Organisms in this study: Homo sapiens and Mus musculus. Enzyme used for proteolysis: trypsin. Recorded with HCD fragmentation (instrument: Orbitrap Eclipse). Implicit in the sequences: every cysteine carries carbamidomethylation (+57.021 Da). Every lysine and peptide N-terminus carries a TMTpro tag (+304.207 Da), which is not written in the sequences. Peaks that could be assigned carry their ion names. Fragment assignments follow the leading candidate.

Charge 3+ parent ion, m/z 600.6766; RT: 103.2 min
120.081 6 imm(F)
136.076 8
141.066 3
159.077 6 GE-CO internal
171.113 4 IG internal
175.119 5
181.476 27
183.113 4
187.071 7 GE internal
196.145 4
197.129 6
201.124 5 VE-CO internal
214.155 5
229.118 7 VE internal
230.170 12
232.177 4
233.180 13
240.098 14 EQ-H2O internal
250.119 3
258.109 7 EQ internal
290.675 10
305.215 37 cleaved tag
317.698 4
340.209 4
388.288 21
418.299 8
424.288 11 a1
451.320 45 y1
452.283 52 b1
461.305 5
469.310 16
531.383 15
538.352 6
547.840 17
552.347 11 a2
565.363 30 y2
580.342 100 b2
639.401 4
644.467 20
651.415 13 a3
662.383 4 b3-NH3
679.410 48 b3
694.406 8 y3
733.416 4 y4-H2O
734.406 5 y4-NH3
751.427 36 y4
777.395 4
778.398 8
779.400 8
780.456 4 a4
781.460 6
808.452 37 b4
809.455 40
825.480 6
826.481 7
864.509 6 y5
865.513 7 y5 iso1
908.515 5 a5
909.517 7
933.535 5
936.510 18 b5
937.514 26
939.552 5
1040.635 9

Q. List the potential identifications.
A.
1) FQVEQIGENK: 0.99

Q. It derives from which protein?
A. Microtubule-actin cross-linking factor 1, isoforms 6/7 (MACF1, O94854, Homo sapiens), residues 3266 to 3275 (shared; other genes: 1).

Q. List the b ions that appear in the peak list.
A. b1, b2, b3, b4 and b5.

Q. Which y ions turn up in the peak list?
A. y1, y2, y3, y4 and y5.

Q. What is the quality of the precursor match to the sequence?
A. The expected m/z is 600.6764, making the error +0.3 ppm.